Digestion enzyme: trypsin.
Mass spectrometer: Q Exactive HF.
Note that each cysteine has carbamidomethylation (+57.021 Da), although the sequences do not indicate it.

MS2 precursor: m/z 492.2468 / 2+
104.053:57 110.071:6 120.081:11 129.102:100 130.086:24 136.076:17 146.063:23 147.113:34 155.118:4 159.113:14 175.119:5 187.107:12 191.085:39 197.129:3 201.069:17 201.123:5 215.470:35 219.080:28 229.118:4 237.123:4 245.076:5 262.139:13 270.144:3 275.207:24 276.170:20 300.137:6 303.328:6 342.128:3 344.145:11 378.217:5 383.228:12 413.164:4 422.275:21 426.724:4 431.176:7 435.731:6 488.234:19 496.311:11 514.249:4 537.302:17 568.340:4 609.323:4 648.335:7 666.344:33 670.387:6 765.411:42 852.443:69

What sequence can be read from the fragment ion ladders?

The precursor's neutral mass is 982.479 Da, given m/z 492.2468 and charge 2+.

Beginning at water plus a proton (19.018), read the y ions from the C-terminus:
y1 147.113: +128.095 = K
y2 275.207: +128.094 = K
y3 422.275: +147.068 = F
y4 537.302: +115.027 = D
y5 666.344: +129.042 = E
y6 765.411: +99.067 = V
y7 852.443: +87.032 = S
MH+ - last y ion: 131.04 = M

The matched peptide is MSVEDFKK, calculated mass 982.479 Da.

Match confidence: 99%
Marked peaks: [(147.11, "y1"), (275.21, "y2"), (422.28, "y3"), (537.30, "y4"), (666.34, "y5"), (765.41, "y6"), (852.44, "y7"), (426.72, "y7^2+"), (219.08, "b2"), (129.10, "y1-H2O"), (130.09, "y1-NH3"), (648.34, "y5-H2O"), (201.07, "b2-H2O"), (300.14, "b3-H2O"), (191.09, "a2"), (159.11, "internal SV-CO"), (187.11, "internal SV"), (201.12, "internal VE-CO"), (229.12, "internal VE"), (245.08, "internal ED"), (276.17, "internal FK"), (344.15, "internal VED"), (431.18, "internal SVED"), (104.05, "imm(M)"), (120.08, "imm(F)")]